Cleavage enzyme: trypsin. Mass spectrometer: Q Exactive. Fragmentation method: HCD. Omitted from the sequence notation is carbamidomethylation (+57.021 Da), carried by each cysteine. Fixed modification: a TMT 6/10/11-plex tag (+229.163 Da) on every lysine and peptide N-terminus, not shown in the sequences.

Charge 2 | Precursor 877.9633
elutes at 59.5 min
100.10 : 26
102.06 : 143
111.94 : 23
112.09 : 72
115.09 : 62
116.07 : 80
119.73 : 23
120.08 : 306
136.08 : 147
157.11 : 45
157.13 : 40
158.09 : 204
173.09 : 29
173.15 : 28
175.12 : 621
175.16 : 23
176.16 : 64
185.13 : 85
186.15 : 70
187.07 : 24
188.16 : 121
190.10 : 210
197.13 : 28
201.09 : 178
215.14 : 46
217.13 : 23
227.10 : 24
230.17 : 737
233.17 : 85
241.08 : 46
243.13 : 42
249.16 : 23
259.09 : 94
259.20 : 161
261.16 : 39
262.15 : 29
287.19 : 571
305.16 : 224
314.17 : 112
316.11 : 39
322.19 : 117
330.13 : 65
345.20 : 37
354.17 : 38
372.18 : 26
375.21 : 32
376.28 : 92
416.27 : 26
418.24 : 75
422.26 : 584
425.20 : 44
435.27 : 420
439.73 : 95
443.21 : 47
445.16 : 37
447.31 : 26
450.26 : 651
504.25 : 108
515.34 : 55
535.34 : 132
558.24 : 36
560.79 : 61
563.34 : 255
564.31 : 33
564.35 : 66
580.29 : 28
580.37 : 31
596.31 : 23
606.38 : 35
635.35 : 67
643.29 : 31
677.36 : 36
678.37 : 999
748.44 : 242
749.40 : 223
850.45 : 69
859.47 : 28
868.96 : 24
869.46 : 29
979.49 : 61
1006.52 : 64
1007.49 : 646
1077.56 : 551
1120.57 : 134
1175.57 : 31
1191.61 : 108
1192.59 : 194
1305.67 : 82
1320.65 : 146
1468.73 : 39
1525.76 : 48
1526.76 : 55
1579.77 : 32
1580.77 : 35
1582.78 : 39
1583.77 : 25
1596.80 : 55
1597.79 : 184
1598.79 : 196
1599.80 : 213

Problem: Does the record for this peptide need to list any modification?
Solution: No.

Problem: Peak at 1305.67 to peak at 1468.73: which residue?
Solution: Measured gap 163.06 versus residue mass 163.06: a match to tyrosine (Y).

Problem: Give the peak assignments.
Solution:
  102.06 imm. E
  112.09 imm. R-NH3
  120.08 imm. F
  136.08 imm. Y
  157.11 y1-H2O
  157.13 int. LA-CO
  158.09 y1-NH3
  173.09 int. AE-CO
  175.12 y1
  185.13 int. LA
  187.07 int. DA
  201.09 int. AE
  215.14 int. EL-CO
  230.17 tag ion
  233.17 int. IF-CO
  241.08 int. EE-H2O
  243.13 int. EL
  259.09 int. EE
  259.20 a1
  261.16 int. IF
  287.19 b1
  305.16 y2-NH3
  314.17 int. ELA
  316.11 int. DAE
  322.19 y2
  330.13 int. AEE
  354.17 int. EEL-H2O
  372.18 int. EEL
  418.24 y3-NH3
  422.26 a2
  435.27 y3
  443.21 int. AEEL
  445.16 int. DAEE
  450.26 b2
  535.34 a3
  563.34 b3
  564.31 y4
  635.35 y5
  678.37 b4
  748.44 y6
  859.47 y7-H2O
  868.96 parent-H2O++
  869.46 parent-NH3++
  979.49 a7
  1006.52 y8
  1007.49 b7
  1077.56 y9
  1120.57 b8
  1175.57 y10-NH3
  1191.61 b9
  1192.59 y10
  1305.67 y11
  1320.65 b10
  1468.73 y12

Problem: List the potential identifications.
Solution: GYIDAEELAEIFR (confidence 0.99)

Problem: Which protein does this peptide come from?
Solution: Troponin C, skeletal muscle (Tnnc2, P20801), residues 109 to 121.

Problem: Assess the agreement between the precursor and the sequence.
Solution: The error is +1.8 ppm relative to the theoretical m/z of 877.9618.

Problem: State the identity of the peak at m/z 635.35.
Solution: Assignment for m/z 635.35: y5, i.e. the last 5 residues (AEIFR), charge 1+.

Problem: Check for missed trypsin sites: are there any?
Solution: No missed sites.